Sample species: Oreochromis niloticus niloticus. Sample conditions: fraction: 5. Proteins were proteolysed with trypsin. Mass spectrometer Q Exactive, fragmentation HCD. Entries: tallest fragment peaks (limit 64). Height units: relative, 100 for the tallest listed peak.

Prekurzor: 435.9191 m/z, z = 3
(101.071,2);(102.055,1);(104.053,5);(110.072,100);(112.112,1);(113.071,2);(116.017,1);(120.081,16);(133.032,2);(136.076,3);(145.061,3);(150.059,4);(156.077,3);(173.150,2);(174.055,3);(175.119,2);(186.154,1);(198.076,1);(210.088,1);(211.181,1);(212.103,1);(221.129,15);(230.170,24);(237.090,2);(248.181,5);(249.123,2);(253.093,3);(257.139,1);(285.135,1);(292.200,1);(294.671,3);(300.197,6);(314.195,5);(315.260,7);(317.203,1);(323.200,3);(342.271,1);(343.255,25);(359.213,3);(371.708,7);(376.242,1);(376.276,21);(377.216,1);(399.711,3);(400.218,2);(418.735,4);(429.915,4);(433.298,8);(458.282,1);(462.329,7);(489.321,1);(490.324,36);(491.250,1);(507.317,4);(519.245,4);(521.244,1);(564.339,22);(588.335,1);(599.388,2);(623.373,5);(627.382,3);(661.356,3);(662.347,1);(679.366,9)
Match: [TMT6plex]-LFHN[Deamidated]GMK[TMT6plex] - near certain
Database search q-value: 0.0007
Order taken from the database: none
Fragment ions: 110.072 imm. H, 490.324 b2, 343.255 b1, 230.170 whole tag, 564.339 y3, 376.276 y1, 120.081 imm. F, 679.366 y4, 371.708 b4 2+, 315.260 a1, 462.329 a2, 314.195 b3 2+, 104.053 imm. M, 507.317 y2, 429.915 precursor-H2O 3+, 253.093 int HN[Deamidated], 661.356 y4-H2O, 627.382 b3, 400.218 b5 2+, 599.388 a3, 257.139 int FH-CO, 285.135 int FH